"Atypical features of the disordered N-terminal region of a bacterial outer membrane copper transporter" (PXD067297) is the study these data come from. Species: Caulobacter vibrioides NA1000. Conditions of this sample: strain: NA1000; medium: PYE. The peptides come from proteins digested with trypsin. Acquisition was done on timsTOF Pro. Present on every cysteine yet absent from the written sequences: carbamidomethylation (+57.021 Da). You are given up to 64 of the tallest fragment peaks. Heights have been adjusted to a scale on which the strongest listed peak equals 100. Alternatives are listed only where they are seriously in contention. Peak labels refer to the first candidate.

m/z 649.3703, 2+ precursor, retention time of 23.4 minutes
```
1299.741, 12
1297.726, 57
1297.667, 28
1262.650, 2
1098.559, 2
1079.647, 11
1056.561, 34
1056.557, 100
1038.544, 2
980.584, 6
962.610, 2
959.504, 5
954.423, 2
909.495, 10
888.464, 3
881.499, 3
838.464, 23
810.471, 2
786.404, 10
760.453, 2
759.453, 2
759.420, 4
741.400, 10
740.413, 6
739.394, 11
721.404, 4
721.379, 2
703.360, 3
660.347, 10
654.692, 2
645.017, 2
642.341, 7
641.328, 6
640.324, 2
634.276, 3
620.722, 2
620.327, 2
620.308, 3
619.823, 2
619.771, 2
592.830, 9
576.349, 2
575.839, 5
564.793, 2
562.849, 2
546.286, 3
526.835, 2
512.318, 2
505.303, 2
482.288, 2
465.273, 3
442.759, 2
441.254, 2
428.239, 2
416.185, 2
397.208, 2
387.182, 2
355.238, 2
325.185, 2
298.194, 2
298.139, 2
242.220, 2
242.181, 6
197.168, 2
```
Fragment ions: y6 at 660.35, y7 +V at 759.42, y8 +E at 888.46, y9 +A at 959.50, y10 +P at 1056.56, y11++ +K at 592.83, b8 at 881.50, b8++ at 441.25, b9 +V at 980.58, b10 +V at 1079.65, b11++ +A at 575.84, y6-H2O at 642.34, y7-H2O at 741.40, y10-H2O at 1038.54, b9-NH3++ at 482.29, prec at 1297.73, int. PAE at 298.14, int. PAEV at 397.21, int. PAEVDK at 640.32
Interpretation: IKPAEVDKVVAE, probability 99%
Precursor error: -2.2 ppm; Cleavages seen: 10 of 11; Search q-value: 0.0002; Protein match: Probable GTP-binding protein EngB (engB, B8H1E7); Peptide ends: one end was not made by the enzyme; Residues whose order the peaks leave open: D7-K8